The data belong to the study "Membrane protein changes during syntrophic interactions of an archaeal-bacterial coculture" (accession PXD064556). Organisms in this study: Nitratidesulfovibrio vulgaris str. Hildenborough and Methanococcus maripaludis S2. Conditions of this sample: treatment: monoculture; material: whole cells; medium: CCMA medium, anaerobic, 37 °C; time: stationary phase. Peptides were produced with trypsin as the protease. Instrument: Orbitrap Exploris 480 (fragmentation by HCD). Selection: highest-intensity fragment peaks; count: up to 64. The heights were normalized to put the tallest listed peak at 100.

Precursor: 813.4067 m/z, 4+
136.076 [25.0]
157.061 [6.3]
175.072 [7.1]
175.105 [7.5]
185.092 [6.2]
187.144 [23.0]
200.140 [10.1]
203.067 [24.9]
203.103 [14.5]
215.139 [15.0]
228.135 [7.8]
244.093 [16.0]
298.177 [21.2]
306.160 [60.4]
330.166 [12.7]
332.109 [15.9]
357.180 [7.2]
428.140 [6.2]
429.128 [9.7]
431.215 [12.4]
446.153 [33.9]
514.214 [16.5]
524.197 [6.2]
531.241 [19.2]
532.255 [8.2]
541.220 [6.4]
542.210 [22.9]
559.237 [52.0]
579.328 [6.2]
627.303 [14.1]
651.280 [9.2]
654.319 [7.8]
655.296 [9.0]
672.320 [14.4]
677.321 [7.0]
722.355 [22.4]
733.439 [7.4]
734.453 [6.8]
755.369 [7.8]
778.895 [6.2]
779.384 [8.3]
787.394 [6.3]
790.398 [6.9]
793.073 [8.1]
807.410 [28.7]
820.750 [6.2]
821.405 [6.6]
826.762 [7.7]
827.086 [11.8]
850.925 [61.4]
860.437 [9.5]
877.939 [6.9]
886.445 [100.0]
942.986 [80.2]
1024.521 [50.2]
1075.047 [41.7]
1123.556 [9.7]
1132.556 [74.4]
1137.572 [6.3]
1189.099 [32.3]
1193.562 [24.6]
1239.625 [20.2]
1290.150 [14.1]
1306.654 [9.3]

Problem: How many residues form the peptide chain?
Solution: It contains 29 residues.

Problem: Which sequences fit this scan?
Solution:
  SDENLLTTLDTYLASGIHIGTQQKTEDMR (0.99)

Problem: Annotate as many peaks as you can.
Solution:
| m/z | ion |
|---|---|
| 886.445 | y16^2 |
| 942.986 | y17^2 |
| 1132.556 | y20^2 |
| 850.925 | y15^2 |
| 306.160 | y2 |
| 559.237 | b5 |
| 1024.521 | y18^2 |
| 1075.047 | y19^2 |
| 446.153 | b4 |
| 1189.099 | y21^2 |
| 807.410 | y14^2 |
| 136.076 | imm Y |
| 203.067 | b2 |
| 1193.562 | y10 |
| 187.144 | int(LT-28) |
| 542.210 | b5-17 |
| 722.355 | y12^2 |
| 1239.625 | y22^2 |
| 531.241 | a5 |
| 244.093 | int(EN) |
| 332.109 | b3 |
| 215.139 | int(LT) |
| 203.103 | int(TT) |
| 672.320 | b6 |
| 1290.150 | y23^2 |
| 330.166 | int(TLD) |
| 431.215 | int(TTLD) |
| 200.140 | int(NL-28) |
| 429.128 | b4-17 |
| 1123.556 | y20-18^2 |
| 860.437 | y23^3 |
| 1306.654 | y11 |
| 651.280 | y5 |
| 655.296 | b6-17 |
| 779.384 | y6 |
| 793.073 | y21^3 |
| 755.369 | y20^3 |
| 654.319 | b6-18 |
| 228.135 | int(NL) |
| 357.180 | int(ENL) |
| 175.072 | a2 |
| 877.939 | y16-17^2 |
| 185.092 | int(TT-18) |
| 778.895 | y13^2 |
| 428.140 | b4-18 |

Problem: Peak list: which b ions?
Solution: b2, b3, b4, b5 and b6.

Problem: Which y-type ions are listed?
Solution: y2, y5, y6, y10, y11, y12, y13, y14, y15, y16, y17, y18, y19, y20, y21, y22 and y23.